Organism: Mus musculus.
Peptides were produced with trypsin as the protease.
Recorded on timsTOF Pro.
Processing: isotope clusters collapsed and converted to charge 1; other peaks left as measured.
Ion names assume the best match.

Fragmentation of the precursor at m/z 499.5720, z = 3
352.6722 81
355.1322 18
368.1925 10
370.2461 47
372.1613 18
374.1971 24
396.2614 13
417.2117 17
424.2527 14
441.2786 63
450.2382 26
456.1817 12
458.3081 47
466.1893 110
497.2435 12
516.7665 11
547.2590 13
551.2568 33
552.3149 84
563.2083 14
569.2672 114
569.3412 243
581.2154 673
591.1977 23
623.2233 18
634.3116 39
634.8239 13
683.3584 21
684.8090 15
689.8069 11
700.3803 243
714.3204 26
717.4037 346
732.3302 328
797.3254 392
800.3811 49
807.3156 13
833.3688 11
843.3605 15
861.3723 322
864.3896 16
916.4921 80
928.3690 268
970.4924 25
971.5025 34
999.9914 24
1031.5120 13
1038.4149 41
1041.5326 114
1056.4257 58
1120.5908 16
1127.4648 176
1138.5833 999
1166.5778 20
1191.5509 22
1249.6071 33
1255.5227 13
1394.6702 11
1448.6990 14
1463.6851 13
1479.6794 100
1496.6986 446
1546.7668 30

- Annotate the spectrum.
  466.19 y3 | 581.22 y4 | 928.37 y6 | 1056.43 y7 | 1127.46 y8 | 1255.52 y9 | 684.81 y10^2+ | 370.25 b3 | 441.28 b4 | 569.34 b5 | 916.49 b7 | 1031.51 b8 | 1191.55 b9 | 563.21 y4-H2O | 1038.41 y7-H2O | 424.25 b4-NH3 | 552.31 b5-NH3 | 450.24 b7-NH3^2+ | 1496.70 p

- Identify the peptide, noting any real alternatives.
  KLQAQM(ox)K(lac)DC(cam)MR, 85%

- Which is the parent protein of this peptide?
  Myosin-9 (Myh9, Q8VDD5), residues 1642 to 1652.